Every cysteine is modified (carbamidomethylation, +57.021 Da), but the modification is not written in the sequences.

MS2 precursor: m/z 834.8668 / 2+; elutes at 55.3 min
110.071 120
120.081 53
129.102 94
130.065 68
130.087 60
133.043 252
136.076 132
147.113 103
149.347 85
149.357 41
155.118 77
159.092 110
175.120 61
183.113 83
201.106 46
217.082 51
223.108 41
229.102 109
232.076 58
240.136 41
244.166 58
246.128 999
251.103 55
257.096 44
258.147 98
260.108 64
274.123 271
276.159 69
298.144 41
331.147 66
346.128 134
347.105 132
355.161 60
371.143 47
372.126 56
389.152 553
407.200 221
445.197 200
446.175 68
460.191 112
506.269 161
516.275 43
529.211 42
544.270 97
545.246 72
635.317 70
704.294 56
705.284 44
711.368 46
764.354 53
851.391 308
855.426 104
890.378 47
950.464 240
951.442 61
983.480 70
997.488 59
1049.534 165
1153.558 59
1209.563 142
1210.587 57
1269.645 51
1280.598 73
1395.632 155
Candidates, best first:
  CLDACVVSEEVMEK, confident
Molecular formula: C67H113N17O26S3
Calculated monoisotopic mass: 1667.7205 Da
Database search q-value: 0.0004
Source protein: Complement factor H-related protein 2-like isoform X1 (LOC113932855, A0A6J2EMQ2)
Species: Zalophus californianus
Order not fixed by the main ion series: C1-L2
Peak assignments: y1 (147.113), y2 (276.159), y3 (407.200), y4 (506.269), y5 (635.317), y6 (764.354), y7 (851.391), y8 (950.464), y9 (1049.534), y10 (1209.563), y11 (1280.598), y12 (1395.632), b2 (274.123), b3 (389.152), b4 (460.191), y1-18 (129.102), y1-17 (130.087), y2-18 (258.147), b3-18 (371.143), a1 (133.043), a2 (246.128), internal SE (217.082), internal AC (232.076), internal CV (260.108), internal ACV (331.147), internal SEE (346.128), internal DAC (347.105), internal VSEE (445.197), internal DACV (446.175)

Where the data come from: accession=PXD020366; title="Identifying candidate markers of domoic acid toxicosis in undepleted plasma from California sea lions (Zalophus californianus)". The origin of the sample is Zalophus californianus. Re-analysis of undepleted plasma from California sea lions with or without chronic domoic acid toxicosis, to find candidate protein markers of the disease. 31 plasma samples (14 with toxicosis, 17 without) were analysed in randomized order by label-free shotgun proteomics, with a pooled sample as technical replicate. The sample was digested using trypsin. The peptides were measured on Orbitrap Fusion Lumos.